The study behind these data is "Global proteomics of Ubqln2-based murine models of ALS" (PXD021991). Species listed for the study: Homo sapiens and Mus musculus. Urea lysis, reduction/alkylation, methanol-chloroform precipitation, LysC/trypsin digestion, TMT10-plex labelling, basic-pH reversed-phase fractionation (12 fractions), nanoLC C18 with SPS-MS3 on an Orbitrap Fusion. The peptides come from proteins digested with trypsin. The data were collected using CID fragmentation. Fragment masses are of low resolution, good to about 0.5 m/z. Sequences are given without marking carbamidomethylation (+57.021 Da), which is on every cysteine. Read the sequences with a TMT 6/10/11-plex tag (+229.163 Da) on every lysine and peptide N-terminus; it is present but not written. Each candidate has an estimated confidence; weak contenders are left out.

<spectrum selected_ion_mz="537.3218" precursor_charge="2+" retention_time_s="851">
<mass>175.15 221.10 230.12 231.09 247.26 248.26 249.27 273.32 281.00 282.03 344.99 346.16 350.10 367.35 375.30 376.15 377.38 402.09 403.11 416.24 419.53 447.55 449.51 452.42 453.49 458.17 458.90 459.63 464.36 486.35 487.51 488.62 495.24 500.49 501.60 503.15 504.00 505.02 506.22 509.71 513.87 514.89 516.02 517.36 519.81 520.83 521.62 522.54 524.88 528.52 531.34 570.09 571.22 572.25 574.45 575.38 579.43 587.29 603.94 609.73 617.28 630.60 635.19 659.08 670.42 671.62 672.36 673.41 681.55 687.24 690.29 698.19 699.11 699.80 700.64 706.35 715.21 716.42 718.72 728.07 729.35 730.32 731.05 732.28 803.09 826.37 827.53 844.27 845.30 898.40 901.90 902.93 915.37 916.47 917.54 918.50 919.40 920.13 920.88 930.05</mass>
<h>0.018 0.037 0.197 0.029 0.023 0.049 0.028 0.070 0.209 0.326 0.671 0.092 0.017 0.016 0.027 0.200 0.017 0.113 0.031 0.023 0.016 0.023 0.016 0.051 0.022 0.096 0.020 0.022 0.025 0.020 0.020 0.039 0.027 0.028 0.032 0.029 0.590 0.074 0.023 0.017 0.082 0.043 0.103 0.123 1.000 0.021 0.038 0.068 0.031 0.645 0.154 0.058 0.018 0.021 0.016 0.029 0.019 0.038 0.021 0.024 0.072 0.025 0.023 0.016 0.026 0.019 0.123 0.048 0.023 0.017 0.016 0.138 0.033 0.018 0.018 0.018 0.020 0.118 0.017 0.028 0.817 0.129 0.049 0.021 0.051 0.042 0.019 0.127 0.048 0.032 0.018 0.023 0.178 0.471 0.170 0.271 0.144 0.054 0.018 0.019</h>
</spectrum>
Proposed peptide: DGAPGAK
How sure: likely
Not ruled out: none
Measured neutral mass: 1072.629 Da
Fragment assignments: 344.99: b1 | 376.15: y1 | 402.09: b2 | 403.11: b2 isotope | 528.52: prec-H2O++ | 672.36: y5 | 673.41: y5 isotope | 698.19: b6 | 699.11: b6 isotope | 729.35: y6 | 730.32: y6 isotope